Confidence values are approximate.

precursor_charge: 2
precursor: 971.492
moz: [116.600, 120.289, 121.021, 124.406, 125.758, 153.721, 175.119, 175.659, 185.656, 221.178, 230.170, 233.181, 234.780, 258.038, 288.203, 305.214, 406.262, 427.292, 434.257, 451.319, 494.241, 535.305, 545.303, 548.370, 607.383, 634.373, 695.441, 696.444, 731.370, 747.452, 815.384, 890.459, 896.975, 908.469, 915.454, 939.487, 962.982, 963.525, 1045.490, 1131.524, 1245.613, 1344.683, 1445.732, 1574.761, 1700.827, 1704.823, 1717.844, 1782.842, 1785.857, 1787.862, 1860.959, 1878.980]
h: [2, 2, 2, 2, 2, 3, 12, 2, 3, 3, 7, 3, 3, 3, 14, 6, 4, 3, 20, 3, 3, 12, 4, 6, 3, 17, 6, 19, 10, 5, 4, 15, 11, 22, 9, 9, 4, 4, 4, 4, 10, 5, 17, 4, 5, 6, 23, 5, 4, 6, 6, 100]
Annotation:
- y1, 175.119
- y2, 288.203
- intact tag, 305.214
- a1, 406.262
- b1, 434.257
- b2, 535.305
- y4, 545.303
- b3, 634.373
- b4, 747.452
- y8-CH4SO, 915.454
- precursor-CH4SO++, 939.487
- precursor-NH3++, 962.982
- b6, 963.525
- y10-CH4SO, 1131.524
Top hit: (tmtpro)-ETVLSEGTM(ox)EQELR
Reliability: 99%
Lower-ranked matches: nothing close
PTMs: a TMTpro tag on the N-terminus and oxidation on M9
Chemical formula: C74[13C]7H137N19[15N]2O31S
Intensity explained: 27%
Neutral mass: 1940.969 Da
Residues whose order the peaks leave open: S5-E6, G7-E10, Q11-E12

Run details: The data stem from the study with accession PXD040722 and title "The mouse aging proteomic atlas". organism=Mus musculus. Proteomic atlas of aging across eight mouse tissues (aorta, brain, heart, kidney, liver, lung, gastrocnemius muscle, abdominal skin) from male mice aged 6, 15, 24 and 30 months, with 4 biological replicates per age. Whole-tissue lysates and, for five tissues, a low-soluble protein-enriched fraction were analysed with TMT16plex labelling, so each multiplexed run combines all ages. Experimental condition: strain: C57BL/6J; genotype: wild type; mixed in run: ages 6, 15, 24 and 30 months. Digested with trypsin. Analysis was carried out on Orbitrap Fusion Lumos.